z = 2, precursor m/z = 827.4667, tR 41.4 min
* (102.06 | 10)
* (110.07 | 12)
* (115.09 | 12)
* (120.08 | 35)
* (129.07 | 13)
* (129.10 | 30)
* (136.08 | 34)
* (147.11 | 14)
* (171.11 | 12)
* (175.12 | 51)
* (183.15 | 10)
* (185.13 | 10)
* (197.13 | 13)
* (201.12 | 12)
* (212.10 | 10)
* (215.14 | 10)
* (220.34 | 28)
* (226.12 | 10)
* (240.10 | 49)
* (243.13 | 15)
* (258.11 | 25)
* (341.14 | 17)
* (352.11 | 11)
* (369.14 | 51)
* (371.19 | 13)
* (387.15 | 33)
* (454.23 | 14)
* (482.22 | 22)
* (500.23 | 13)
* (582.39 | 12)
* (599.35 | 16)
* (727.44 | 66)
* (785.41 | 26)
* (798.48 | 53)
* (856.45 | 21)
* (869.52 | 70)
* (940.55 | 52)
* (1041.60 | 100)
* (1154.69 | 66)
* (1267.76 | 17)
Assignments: no ion series assigned
Suggested sequence: unassigned

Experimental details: Experimental condition: organism: Homo sapiens; material: ancient dental calculus; protein fraction: insoluble (GuHCl). Digestion of the proteins employed trypsin.